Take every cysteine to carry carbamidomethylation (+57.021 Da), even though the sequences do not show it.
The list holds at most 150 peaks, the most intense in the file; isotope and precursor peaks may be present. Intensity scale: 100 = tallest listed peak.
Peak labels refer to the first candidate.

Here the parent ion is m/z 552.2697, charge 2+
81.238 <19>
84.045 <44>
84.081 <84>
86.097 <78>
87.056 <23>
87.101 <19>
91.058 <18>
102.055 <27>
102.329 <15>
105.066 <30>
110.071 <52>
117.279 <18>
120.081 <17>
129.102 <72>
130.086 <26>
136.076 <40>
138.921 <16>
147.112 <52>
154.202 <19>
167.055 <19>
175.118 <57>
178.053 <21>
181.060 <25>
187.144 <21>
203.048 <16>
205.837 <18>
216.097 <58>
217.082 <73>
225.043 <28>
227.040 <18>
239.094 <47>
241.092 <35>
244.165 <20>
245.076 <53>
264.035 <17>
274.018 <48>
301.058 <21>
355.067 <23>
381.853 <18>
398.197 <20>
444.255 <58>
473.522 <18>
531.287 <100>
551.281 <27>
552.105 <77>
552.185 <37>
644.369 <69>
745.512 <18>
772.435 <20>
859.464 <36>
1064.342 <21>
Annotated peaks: 175.118 y1, 444.255 y4, 531.287 y5, 644.369 y6, 772.435 y7, 859.464 y8, 245.076 b2, 217.082 a2, 84.045 imm(E-18), 86.097 imm(L/I), 102.055 imm(E), 87.101 imm(L/I) M+1
Likeliest peptide: DESQLSPATR
Confidence in the match: very high, 99%
Next best: none found
Elemental formula: C44H74N14O19
Mass error: -0.6 ppm
Intensity explained: 35%
Backbone bonds with an ion: 6 of 9
Protein match: Plectin (Plec, P30427)
Residues: 718-727
Observed mass: 1102.525 Da
Order taken from the database: D1-E2, P7-T9

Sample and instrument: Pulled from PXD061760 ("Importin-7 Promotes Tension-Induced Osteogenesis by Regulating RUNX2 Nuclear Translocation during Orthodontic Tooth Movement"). Sample origin: Rattus norvegicus. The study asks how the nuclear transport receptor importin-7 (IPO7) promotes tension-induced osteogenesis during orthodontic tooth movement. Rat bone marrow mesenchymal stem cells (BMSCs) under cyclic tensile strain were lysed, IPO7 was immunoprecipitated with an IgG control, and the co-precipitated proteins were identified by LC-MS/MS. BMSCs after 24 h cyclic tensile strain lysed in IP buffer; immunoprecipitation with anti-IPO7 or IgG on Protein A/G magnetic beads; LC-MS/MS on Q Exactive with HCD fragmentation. Experimental condition: material: bone marrow mesenchymal stem cells (lysate); pull-down: IgG control; extract: immunoprecipitate. The digesting enzyme was trypsin. Run on Q Exactive. Note that fragments of known charge are reported as if singly charged.